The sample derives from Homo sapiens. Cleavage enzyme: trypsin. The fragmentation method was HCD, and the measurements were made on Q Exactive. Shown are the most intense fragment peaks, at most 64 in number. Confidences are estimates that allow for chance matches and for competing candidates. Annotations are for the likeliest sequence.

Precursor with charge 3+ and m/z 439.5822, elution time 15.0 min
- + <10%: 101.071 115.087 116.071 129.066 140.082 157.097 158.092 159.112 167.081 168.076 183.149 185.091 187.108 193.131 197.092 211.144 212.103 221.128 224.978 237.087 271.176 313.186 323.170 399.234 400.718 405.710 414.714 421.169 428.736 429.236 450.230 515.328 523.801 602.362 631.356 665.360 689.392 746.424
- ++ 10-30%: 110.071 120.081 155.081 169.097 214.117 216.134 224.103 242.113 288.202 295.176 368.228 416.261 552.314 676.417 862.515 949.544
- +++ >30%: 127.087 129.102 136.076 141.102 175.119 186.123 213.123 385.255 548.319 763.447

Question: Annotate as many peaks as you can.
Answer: 175.119: y1 +R, 288.202: y2 +L, 385.255: y3 +P, 193.131: y3++, 548.319: y4 +Y, 676.417: y5 +K, 763.447: y6 +S, 862.515: y7 +V, 949.544: y8 +S, 523.801: y9++ +P, 552.314: y10++ +G, 214.117: b2 +NV, 158.092: y1-NH3, 271.176: y2-NH3, 368.228: y3-NH3, 746.424: y6-NH3, 197.092: b2-NH3, 186.123: a2, 127.087: internal GP-CO, 129.102: internal VG-CO, 155.081: internal GP, 157.097: internal VG, 159.112: internal SV-CO, 167.081: internal PS-H2O, 169.097: internal SV-H2O, 183.149: internal PL-CO, 185.091: internal PS, 187.108: internal SV, 211.144: internal PL, 216.134: internal SK, 224.103: internal GPS-H2O, 242.113: internal GPS, 136.076: immonium Y

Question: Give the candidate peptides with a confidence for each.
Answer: NVGPSVSKYPLR
Probability: 0.99